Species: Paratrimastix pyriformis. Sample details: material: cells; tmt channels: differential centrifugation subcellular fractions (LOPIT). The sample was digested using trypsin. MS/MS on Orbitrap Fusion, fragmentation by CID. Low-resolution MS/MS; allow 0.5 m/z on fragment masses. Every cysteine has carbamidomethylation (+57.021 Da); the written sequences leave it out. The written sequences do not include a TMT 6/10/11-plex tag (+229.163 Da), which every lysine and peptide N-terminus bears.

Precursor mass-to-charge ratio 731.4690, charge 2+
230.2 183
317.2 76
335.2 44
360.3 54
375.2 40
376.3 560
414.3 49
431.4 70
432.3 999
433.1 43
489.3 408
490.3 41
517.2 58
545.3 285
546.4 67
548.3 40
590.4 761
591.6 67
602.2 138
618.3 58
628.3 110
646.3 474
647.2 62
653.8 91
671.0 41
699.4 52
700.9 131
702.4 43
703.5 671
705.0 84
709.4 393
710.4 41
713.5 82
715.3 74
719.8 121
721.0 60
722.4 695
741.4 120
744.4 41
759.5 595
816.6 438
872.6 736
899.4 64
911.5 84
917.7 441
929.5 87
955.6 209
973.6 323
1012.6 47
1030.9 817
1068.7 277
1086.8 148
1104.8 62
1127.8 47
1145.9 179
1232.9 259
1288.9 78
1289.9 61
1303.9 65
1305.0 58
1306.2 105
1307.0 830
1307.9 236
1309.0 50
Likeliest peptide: SDLTLLTLK (99%)
PTMs: only the fixed ones; Calculated monoisotopic mass: 1460.9220 Da; Precursor error: +1.0 ppm; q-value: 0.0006; Organism: Paratrimastix pyriformis
Peak labels:
* 317.2 = b1
* 376.3 = y1
* 414.3 = b2-18
* 432.3 = b2
* 433.1 = b2 isotope
* 489.3 = y2
* 490.3 = y2 isotope
* 517.2 = a3
* 545.3 = b3
* 546.4 = b3 isotope
* 590.4 = y3
* 628.3 = b4-18
* 646.3 = b4
* 647.2 = b4 isotope
* 703.5 = y4
* 722.4 = p-18^2+
* 741.4 = b5-18
* 759.5 = b5
* 816.6 = y5
* 872.6 = b6
* 917.7 = y6
* 955.6 = b7-18
* 973.6 = b7
* 1030.9 = y7
* 1068.7 = b8-18
* 1086.8 = b8
* 1127.8 = y8-18
* 1145.9 = y8